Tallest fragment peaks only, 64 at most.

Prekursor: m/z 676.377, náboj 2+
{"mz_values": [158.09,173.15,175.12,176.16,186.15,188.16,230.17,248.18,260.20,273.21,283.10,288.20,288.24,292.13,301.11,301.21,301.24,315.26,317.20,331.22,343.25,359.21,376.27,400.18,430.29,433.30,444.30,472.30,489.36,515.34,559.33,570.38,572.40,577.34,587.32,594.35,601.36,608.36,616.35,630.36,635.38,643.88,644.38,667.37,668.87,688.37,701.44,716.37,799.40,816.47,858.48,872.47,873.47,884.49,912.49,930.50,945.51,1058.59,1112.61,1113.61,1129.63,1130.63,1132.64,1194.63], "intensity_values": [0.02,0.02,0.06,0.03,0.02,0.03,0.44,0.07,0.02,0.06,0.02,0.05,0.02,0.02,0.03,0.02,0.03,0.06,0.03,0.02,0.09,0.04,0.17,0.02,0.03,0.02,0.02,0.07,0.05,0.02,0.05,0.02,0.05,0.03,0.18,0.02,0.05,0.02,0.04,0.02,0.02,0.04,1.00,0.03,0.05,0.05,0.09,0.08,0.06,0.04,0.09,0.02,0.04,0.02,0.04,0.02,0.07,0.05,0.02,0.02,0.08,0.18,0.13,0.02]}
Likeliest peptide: [+229.1629]-LEDEM[+15.9949]IK[+229.1629]
Confidence: good
Calculated monoisotopic mass: 1350.7470 Da | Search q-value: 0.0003 | Neutral mass: 1350.739 Da
Labelled peaks: precursor-CH4SO 2+ = 644.38 | tag ion = 230.17 | b3 = 587.32 | y1 = 376.27 | b1 = 343.25 | y4-CH4SO = 701.44 | b4 = 716.37 | b2 = 472.30 | y6-CH4SO = 945.51 | b5-CH4SO = 799.40 | a1 = 315.26 | y3-CH4SO = 572.40 | a3 = 559.33 | a4 = 688.37 | y2 = 489.36 | y5-CH4SO = 816.47 | b6-CH4SO = 912.49 | precursor-H2O 2+ = 667.37 | a2 = 444.30

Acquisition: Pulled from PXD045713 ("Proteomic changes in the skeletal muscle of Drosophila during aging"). The specimen is from Drosophila melanogaster. enzyme=trypsin. Instrument used: Orbitrap Fusion. Fragmentation used: HCD.